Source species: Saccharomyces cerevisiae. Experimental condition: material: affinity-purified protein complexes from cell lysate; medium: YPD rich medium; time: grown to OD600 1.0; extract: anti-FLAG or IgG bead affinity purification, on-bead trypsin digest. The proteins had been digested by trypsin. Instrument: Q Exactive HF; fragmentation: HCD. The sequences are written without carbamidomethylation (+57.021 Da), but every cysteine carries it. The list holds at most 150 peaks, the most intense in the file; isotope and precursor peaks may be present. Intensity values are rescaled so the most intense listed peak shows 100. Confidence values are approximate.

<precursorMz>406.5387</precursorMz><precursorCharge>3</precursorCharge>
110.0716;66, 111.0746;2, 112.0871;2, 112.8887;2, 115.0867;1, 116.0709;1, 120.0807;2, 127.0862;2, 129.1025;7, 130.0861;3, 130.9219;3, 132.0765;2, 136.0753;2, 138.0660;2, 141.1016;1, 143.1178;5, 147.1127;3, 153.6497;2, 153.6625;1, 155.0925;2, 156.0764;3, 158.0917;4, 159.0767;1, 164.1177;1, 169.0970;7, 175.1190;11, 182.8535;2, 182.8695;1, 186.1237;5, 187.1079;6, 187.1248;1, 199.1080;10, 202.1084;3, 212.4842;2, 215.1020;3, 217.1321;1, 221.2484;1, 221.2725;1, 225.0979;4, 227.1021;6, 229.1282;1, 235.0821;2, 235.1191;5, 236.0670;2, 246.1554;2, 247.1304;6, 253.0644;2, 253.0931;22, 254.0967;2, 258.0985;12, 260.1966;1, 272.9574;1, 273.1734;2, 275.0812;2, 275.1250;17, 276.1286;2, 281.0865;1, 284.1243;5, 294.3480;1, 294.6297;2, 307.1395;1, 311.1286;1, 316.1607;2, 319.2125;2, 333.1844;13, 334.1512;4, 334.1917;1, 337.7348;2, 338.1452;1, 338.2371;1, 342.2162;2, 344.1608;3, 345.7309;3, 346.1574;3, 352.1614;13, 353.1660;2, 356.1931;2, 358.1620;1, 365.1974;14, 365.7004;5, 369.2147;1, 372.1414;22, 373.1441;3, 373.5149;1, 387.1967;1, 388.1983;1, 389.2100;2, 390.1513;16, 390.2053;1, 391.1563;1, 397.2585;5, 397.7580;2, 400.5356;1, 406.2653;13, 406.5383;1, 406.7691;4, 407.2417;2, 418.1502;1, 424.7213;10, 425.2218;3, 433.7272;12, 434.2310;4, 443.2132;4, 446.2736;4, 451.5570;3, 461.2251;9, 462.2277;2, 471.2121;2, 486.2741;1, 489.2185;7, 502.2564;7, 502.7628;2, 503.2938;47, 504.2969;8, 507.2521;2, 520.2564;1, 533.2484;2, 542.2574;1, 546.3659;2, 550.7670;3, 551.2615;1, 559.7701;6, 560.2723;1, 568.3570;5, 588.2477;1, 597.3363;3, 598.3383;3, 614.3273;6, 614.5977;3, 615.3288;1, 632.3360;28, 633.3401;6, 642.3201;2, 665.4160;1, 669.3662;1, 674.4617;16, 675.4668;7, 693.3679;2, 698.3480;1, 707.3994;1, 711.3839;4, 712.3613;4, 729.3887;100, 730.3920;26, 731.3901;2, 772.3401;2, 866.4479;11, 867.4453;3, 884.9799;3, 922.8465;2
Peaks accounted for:
y1 +R 175.1190
y2 +A 246.1554
y3 +S 333.1844
y4 +L 446.2736
y5 +G 503.2938
y6 +E 632.3360
y7 +P 729.3887
y7++ 365.1974
y8 +H 866.4479
y8++ 433.7272
y9++ +H 502.2564
y10++ +D 559.7701
y10+++ 373.5149
b2 +VD 215.1020
b3 +H 352.1614
b4 +H 489.2185
b6++ +PE 358.1620
b7 +G 772.3401
b8++ +L 443.2132
y1-NH3 158.0917
y2-NH3 229.1282
y3-NH3 316.1607
y6-H2O 614.3273
y7-H2O 711.3839
y7-NH3 712.3613
y7-H2O++ 356.1931
y8-H2O++ 424.7213
y10-H2O++ 550.7670
y10-NH3++ 551.2615
b3-H2O 334.1512
b4-H2O 471.2121
a2 187.1079
a4 461.2251
p-H2O+++ 400.5356
p+++ 406.5383
internal SA 159.0767
internal PE-CO 199.1080
internal DH-CO 225.0979
internal PE 227.1021
internal HP 235.1191
internal HH-CO 247.1304
internal DH 253.0931
internal HH 275.1250
internal PEG 284.1243
internal DHH 390.1513
Imm-H 110.0716
Imm-R-NH3 112.0871
Imm-H iso1 111.0746
internal DH iso1 254.0967
internal HH iso1 276.1286
b3 iso1 353.1660
y7++ iso1 365.7004
internal DHH iso1 391.1563
y8-H2O++ iso1 425.2218
y8++ iso1 434.2310
a4 iso1 462.2277
y9++ iso1 502.7628
y5 iso1 504.2969
y10++ iso1 560.2723
y6-H2O iso1 615.3288
y6 iso1 633.3401
y7 iso1 730.3920
y7 iso2 731.3901
y8 iso1 867.4453
Peptide candidates:
#1 VDHHPEGLSAR, confident
Modified residues: none; Formula: C51H80N18O17; Monoisotopic mass: 1216.5949 Da; Share of listed intensity explained: 70%; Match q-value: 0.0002; Protein: Probable proteasome subunit alpha type-7 (PRE10, P21242); Location: 180-190; Organism: Saccharomyces cerevisiae; Cleavage: one end was not made by the enzyme